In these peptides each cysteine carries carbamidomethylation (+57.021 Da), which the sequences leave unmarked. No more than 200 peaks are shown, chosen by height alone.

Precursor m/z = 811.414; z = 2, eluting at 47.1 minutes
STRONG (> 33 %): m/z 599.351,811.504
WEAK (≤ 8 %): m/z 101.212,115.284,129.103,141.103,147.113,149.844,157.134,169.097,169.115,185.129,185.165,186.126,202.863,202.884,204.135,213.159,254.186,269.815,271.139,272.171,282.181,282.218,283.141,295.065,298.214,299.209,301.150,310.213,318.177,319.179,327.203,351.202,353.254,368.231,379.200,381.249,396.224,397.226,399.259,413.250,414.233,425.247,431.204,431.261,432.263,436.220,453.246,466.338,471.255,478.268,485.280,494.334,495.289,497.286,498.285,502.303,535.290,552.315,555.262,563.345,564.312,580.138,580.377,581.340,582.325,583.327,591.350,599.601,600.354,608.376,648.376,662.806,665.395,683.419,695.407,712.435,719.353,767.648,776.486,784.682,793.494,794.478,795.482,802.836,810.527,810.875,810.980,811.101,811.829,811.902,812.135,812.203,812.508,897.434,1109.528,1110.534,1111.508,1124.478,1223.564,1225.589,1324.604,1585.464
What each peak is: {"147.113": "y1 +K", "897.434": "y8", "1109.528": "y10 +PD", "555.262": "y10^2", "1223.564": "y11 +N", "1324.604": "y12 +T", "662.806": "y12^2", "719.353": "y13^2 +L", "185.129": "b2 +AL", "298.214": "b3 +L", "399.259": "b4 +T", "129.103": "y1-H2O", "381.249": "b4-H2O", "495.289": "b5-H2O", "157.134": "a2", "1110.534": "y10+i"}
Rank 1: ALLTNPDGSYTDRAK
How sure: 0.60
Neutral mass: 1620.813 Da

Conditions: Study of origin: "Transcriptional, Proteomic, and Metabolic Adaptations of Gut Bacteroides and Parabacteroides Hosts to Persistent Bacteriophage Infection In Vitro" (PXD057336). Enzyme: trypsin. The peptide ions were fragmented by HCD; the mass spectrometer was Orbitrap Exploris 480.